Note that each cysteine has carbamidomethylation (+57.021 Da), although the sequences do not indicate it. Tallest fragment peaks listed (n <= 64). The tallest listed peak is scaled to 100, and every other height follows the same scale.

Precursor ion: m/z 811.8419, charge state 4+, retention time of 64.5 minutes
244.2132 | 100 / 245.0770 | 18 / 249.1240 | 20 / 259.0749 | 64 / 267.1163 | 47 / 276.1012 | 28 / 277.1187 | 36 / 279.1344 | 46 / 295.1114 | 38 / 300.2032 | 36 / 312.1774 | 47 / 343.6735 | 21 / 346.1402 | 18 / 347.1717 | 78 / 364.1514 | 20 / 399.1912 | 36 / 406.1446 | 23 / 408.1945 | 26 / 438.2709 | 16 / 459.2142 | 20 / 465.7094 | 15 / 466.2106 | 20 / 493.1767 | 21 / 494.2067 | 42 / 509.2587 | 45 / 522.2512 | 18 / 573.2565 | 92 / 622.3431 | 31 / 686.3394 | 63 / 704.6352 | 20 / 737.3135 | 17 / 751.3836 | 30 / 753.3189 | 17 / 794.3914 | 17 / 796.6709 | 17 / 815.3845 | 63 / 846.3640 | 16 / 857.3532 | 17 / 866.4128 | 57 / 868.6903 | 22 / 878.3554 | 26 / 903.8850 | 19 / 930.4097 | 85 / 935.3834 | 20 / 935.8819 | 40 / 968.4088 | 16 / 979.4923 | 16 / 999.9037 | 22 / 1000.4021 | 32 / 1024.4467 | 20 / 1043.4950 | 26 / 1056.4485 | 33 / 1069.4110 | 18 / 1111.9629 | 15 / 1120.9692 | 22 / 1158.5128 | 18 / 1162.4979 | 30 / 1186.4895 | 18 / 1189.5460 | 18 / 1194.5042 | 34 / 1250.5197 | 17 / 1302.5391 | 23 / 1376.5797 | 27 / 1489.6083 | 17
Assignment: FAQM[Oxidation]FSEFEIENHENGCDLDELNM[Oxidation]HR, firm
Mods: oxidation on M4 and oxidation on M24; Formula: C136H198N38O49S3; Calculated mass: 3243.3332 Da; Error: +1.6 ppm; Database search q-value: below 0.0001; Source protein: TolA-like protein, putative (EHI_052780, C4M3R7); Position in protein: 41-66; Species: Entamoeba histolytica; Neutral mass: 3243.338 Da; Order not fixed by the main ion series: F1-Q3, S6-E7, E11-N15, G16-C17, H25-R26
Annotated peaks:
245.0770: internal-DE
249.1240: internal-EF-CO
267.1163: internal-M[Oxidation]F-CO
276.1012: internal-QM[Oxidation]
277.1187: internal-EF
295.1114: internal-M[Oxidation]F
312.1774: y2
343.6735: y5²⁺
346.1402: internal-FSE-H2O
347.1717: b3
364.1514: internal-FSE
399.1912: y6-H2O²⁺
408.1945: y6²⁺
459.2142: y3
465.7094: y7²⁺
466.2106: a4
494.2067: b4
509.2587: y4-CH4SO
522.2512: y8²⁺
573.2565: y4
622.3431: y5-CH4SO
686.3394: y5
704.6352: y17³⁺
751.3836: y6-CH4SO
796.6709: y19³⁺
815.3845: y6
857.3532: b7
866.4128: y7-CH4SO
868.6903: y21³⁺
930.4097: y7
935.3834: b15²⁺
935.8819: b15²⁺ iso1
979.4923: y8-CH4SO
999.9037: y16²⁺
1000.4021: y16²⁺ iso1
1024.4467: y17-CH4SO²⁺
1043.4950: y8
1056.4485: y17²⁺
1111.9629: y18-H2O²⁺
1120.9692: y18²⁺
1158.5128: y9
1162.4979: y19-CH4SO²⁺
1194.5042: y19²⁺
1250.5197: y20-NH3²⁺
1302.5391: y21²⁺

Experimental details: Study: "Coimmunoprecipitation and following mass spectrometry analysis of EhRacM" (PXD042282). The sample comes from Entamoeba histolytica HM-1:IMSS. Experimental condition: strain: HM-1:IMSS; material: trophozoites; genotype: HA-EhRacM overexpression; treatment: DSP crosslinking; medium: BIS medium; extract: anti-HA co-immunoprecipitation eluate. Proteolysis: trypsin. Spectrometer: Orbitrap Fusion Lumos.